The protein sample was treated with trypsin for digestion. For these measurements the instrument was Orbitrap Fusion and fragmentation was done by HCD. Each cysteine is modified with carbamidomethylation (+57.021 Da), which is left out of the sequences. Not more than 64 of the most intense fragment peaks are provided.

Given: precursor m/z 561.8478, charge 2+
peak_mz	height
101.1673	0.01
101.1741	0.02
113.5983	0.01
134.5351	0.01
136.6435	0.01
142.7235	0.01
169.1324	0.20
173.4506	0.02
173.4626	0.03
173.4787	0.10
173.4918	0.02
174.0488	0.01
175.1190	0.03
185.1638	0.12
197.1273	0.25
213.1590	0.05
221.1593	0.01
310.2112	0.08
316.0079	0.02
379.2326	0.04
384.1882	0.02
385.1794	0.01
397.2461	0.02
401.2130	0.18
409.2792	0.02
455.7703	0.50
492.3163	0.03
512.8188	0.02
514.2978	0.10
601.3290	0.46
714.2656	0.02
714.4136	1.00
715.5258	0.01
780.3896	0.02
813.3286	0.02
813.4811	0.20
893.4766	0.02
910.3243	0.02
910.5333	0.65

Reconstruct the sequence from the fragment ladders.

Precursor (2+) at m/z 561.8478: neutral mass 1121.681 Da.

The y series is read from the C-terminus and starts from water plus a proton (19.018):
y1 175.1190: +156.1012 = R
y3 401.2130: +226.0940 = a gap (could be E + P, in either order)
y4 514.2978: +113.0848 = L/I
y5 601.3290: +87.0312 = S
y6 714.4136: +113.0846 = L/I
y7 813.4811: +99.0675 = V
y8 910.5333: +97.0522 = P
Whole peptide (MH+) minus the last y ion: 212.16 = a gap (could be L/I + V, in either order)

b ions, from the N-terminus, starting at a proton (1.007):
b2 213.1590: +212.1517 = a gap (could be L/I + V, in either order)
b3 310.2112: +97.0522 = P
b4 409.2792: +99.0680 = V

So far the sequence reads [212.1517]PVLSL[226.0940]R, with masses in place of the unread parts. Leu and Ile weigh the same, so both are written L.

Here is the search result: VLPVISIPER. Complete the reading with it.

- VL: calculated 212.152, observed 212.1517
- PE: calculated 226.095, observed 226.0940
The peptide's calculated mass is 1121.681 Da.

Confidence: near certain
Peak annotations: [(714.4136, "y6+"), (910.5333, "y8+"), (455.7703, "y8++"), (601.3290, "y5+"), (197.1273, "internal-PV"), (169.1324, "internal-PV-CO"), (813.4811, "y7+"), (401.2130, "y3+"), (185.1638, "a2+"), (514.2978, "y4+"), (310.2112, "b3+"), (213.1590, "b2+"), (175.1190, "y1+"), (397.2461, "internal-PVIS"), (384.1882, "y3-NH3+"), (409.2792, "b4+")]